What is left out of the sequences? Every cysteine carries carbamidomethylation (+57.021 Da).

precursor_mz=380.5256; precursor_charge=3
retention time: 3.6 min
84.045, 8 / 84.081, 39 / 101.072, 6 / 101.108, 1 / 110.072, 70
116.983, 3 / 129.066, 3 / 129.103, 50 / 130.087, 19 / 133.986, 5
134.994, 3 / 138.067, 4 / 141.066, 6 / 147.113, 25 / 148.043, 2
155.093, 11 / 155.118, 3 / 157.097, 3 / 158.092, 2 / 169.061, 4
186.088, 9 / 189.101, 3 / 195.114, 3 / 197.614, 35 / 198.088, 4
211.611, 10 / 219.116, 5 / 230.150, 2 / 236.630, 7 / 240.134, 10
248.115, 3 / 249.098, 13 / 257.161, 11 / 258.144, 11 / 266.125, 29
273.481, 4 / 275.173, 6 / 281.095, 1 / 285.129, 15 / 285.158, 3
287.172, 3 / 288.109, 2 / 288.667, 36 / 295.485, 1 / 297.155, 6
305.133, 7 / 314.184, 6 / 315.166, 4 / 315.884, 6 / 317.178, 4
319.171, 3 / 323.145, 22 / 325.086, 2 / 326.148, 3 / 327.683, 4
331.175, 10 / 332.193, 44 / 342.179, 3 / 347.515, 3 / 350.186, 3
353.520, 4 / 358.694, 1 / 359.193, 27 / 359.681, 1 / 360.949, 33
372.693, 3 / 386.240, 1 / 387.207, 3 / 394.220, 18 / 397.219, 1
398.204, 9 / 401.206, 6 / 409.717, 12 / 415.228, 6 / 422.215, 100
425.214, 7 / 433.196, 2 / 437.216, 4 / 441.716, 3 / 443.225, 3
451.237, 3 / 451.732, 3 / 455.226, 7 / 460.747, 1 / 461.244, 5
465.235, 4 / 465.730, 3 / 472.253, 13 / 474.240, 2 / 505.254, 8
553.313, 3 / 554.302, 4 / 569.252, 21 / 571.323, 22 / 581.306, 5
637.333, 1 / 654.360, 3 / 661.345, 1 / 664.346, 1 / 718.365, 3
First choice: [+43.0058]-LQHELEEAK
Confidence: 45%
Observed mass: 1138.555 Da
Assigned peaks:
y1 147.113
y6 718.365
y6(2+) 359.681
b1 157.097
b2 285.158
b3 422.215
b3(2+) 211.611
b5 664.346
y1-NH3 130.087
a1 129.103
a2 257.161
a3 394.220
imm E-H2O 84.045
imm K-NH3 84.081
imm Q 101.072
imm K 101.108
imm H 110.072

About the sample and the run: Taxon: Homo sapiens. Sample details: material: cell-derived xenograft tumor; extract: HA-agarose immunoprecipitate, tryptic digest. Digestion: trypsin. Fragmentation was carried out by HCD, with Q Exactive HF as the instrument.